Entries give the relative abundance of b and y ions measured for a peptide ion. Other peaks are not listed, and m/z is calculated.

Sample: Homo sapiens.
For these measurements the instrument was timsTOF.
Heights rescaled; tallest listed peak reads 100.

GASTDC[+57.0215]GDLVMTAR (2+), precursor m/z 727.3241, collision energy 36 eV
1325.582 : 42 (y12+)
1238.550 : 45 (y11+)
1137.503 : 33 (y10+)
1107.445 : 17 (b11+)
1022.476 : 67 (y9+)
976.404 : 32 (b10+)
877.336 : 41 (b9+)
862.445 : 51 (y8+)
805.424 : 33 (y7+)
764.252 : 35 (b8+)
690.397 : 65 (y6+)
592.203 : 38 (b6+)
577.313 : 39 (y5+)
478.244 : 71 (y4+)
432.173 : 100 (b5+)
347.204 : 22 (y3+)
317.146 : 38 (b4+)

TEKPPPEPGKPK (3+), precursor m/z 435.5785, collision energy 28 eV
946.536 : 13 (y9+)
849.483 : 29 (y8+)
779.393 : 39 (b7+)
752.430 : 40 (y7+)
655.377 : 39 (y6+)
602.340 : 37 (y11++)
553.298 : 26 (b5+)
531.285 : 33 (b10++)
526.335 : 100 (y5+)
473.771 : 48 (y9++)
456.245 : 22 (b4+)
429.282 : 26 (y4+)
425.245 : 91 (y8++)
359.193 : 22 (b3+)
325.679 : 44 (b6++)

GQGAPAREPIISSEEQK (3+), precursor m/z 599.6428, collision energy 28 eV
1090.600 : 20 (b11+)
1030.542 : 21 (y9+)
977.516 : 17 (b10+)
933.489 : 11 (y8+)
820.405 : 26 (y7+)
806.420 : 100 (y15++)
777.910 : 27 (y14++)
767.379 : 10 (b8+)
742.391 : 46 (y13++)
707.321 : 13 (y6+)
632.836 : 33 (b13++)
620.289 : 12 (y5+)
589.320 : 19 (b12++)
545.804 : 26 (b11++)
533.257 : 22 (y4+)
489.262 : 37 (b10++)
482.236 : 17 (b6+)
410.706 : 39 (y7++)
314.146 : 18 (b4+)
243.109 : 26 (b3+)

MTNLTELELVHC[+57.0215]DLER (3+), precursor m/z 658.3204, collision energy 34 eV
1412.684 : 29 (y11+)
1283.641 : 19 (y10+)
1170.557 : 13 (y9+)
1041.515 : 65 (y8+)
932.439 : 13 (b8+)
928.431 : 37 (y7+)
921.457 : 97 (y15++)
899.921 : 36 (b15++)
870.933 : 31 (y14++)
829.362 : 87 (y6+)
813.911 : 34 (y13++)
757.369 : 62 (y12++)
706.846 : 75 (y11++)
692.303 : 100 (y5+)
690.313 : 26 (b6+)
642.324 : 73 (y10++)
585.782 : 65 (y9++)
561.270 : 27 (b5+)
532.273 : 72 (y4+)
521.261 : 35 (y8++)
464.719 : 35 (y7++)
460.222 : 27 (b4+)
417.246 : 24 (y3+)
415.185 : 64 (y6++)
347.138 : 37 (b3+)
233.095 : 22 (b2+)

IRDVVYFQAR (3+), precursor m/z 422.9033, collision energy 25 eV
893.488 : 12 (b7+)
783.415 : 17 (y6+)
746.420 : 58 (b6+)
684.346 : 60 (y5+)
583.356 : 83 (b5+)
521.283 : 50 (y4+)
484.288 : 75 (b4+)
385.219 : 100 (b3+)
374.215 : 54 (y3+)
270.192 : 21 (b2+)
246.156 : 40 (y2+)

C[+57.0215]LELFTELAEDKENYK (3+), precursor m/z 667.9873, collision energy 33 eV
1339.638 : 12 (y11+)
1238.590 : 62 (y10+)
1206.571 : 10 (b10+)
1109.547 : 19 (y9+)
1006.491 : 33 (b8+)
996.463 : 29 (y8+)
925.426 : 33 (y7+)
921.462 : 69 (y15++)
893.407 : 15 (b7+)
864.920 : 83 (y14++)
846.893 : 24 (b14++)
800.399 : 83 (y13++)
796.384 : 50 (y6+)
764.365 : 45 (b6+)
743.857 : 100 (y12++)
681.357 : 11 (y5+)
670.322 : 33 (y11++)
663.317 : 28 (b5+)
555.277 : 43 (y9++)
553.262 : 30 (y4+)
516.249 : 52 (b4+)
498.735 : 30 (y8++)
463.217 : 41 (y7++)
424.219 : 88 (y3+)
403.165 : 36 (b3+)
398.695 : 50 (y6++)
341.182 : 44 (y5++)
310.176 : 23 (y2+)
274.122 : 59 (b2+)

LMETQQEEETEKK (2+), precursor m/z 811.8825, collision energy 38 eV
1148.543 : 38 (y9+)
1118.467 : 53 (b9+)
763.383 : 23 (y6+)
475.222 : 20 (b4+)
374.174 : 39 (b3+)
275.208 : 100 (y2+)

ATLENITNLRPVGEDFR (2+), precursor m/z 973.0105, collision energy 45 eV
1623.834 : 82 (b15+)
1126.621 : 60 (b10+)
975.501 : 48 (y8+)
819.400 : 44 (y7+)
623.278 : 73 (y5+)
566.257 : 78 (y4+)
415.219 : 90 (b4+)
322.187 : 100 (y2+)

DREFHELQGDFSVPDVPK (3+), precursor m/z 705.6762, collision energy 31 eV
1188.589 : 27 (y11+)
1060.531 : 56 (y10+)
927.432 : 35 (b7+)
922.447 : 100 (y16++)
687.807 : 55 (b11++)
685.305 : 21 (b5+)
614.273 : 56 (b10++)
594.798 : 52 (y11++)
555.314 : 62 (y5+)
528.249 : 63 (b8++)